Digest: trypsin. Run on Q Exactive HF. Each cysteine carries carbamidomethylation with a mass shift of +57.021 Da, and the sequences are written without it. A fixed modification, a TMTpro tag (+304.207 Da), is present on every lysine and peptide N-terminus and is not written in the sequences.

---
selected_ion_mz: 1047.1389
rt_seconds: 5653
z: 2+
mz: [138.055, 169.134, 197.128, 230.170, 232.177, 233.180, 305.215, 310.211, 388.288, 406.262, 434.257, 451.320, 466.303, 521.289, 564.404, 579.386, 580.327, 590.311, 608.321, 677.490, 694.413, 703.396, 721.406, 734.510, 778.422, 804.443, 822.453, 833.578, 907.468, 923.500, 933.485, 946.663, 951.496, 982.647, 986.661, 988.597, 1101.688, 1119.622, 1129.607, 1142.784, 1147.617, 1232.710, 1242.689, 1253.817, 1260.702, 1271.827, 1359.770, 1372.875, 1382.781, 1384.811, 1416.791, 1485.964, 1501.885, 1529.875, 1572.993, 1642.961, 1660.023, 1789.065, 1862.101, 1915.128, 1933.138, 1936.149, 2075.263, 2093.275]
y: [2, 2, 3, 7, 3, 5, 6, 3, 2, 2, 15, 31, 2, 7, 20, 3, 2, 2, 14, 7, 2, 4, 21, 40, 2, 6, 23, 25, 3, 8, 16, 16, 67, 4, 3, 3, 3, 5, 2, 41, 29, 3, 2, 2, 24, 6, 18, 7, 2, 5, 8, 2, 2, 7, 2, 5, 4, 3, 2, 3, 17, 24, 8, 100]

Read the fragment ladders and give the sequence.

Precursor record: m/z 1047.1389 | charge 2+ | neutral mass 2092.263 Da.

With water plus a proton (19.018) as the starting point, the y ladder from the C-terminus reads:
y1 451.320: +432.302 = K(+304.21)
y2 564.404: +113.084 = L/I
y3 677.490: +113.086 = L/I
y4 734.510: +57.020 = G
y5 833.578: +99.068 = V
y6 946.663: +113.085 = L/I
y8 1142.784: +196.121 = a gap that could be P + V
y9 1271.827: +129.043 = E
y10 1372.875: +101.048 = T
y11 1485.964: +113.089 = L/I
y12 1572.993: +87.029 = S
y13 1660.023: +87.030 = S
Last y -> MH+ (whole peptide): 433.25 = E with the terminal +304.21

b ladder as read from the N-terminus, with a proton (1.007) as the base:
b1 434.257: +433.250 = E with the terminal +304.21
b2 521.289: +87.032 = S
b3 608.321: +87.032 = S
b4 721.406: +113.085 = L/I
b5 822.453: +101.047 = T
b6 951.496: +129.043 = E
b8 1147.617: +196.121 = a gap that could be P + V
b9 1260.702: +113.085 = L/I
b10 1359.770: +99.068 = V
b11 1416.791: +57.021 = G
b12 1529.875: +113.084 = L/I
b13 1642.961: +113.086 = L/I
From the last b ion to the whole peptide (MH+ - H2O): 432.30 = K(+304.21)

That gives ESSLTE<196.121>LVGLLK; these steps do not settle the rest. L = Leu or Ile.

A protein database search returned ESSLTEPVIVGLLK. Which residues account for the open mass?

- PV: calculated 196.121, observed 196.121
Total: 2092.264 Da calculated, 2092.263 Da from the precursor.

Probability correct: 99%
Assigned peaks: 451.32 is y1, 564.40 is y2, 677.49 is y3, 734.51 is y4, 833.58 is y5, 946.66 is y6, 1142.78 is y8, 1271.83 is y9, 1372.88 is y10, 1485.96 is y11, 1572.99 is y12, 1660.02 is y13, 434.26 is b1, 521.29 is b2, 608.32 is b3, 721.41 is b4, 822.45 is b5, 951.50 is b6, 1147.62 is b8, 1260.70 is b9, 1359.77 is b10, 1416.79 is b11, 1529.88 is b12, 1642.96 is b13, 1253.82 is y9-H2O, 590.31 is b3-H2O, 703.40 is b4-H2O, 804.44 is b5-H2O, 933.49 is b6-H2O, 1129.61 is b8-H2O, 1242.69 is b9-H2O, 406.26 is a1, 580.33 is a3, 923.50 is a6, 1119.62 is a8, 1232.71 is a9, 1501.89 is a12, 2093.28 is prec, 169.13 is internal PV-CO, 197.13 is internal PV, 310.21 is internal PVI, 466.30 is internal PVIVG, 579.39 is internal PVIVGL, 305.22 is cleaved tag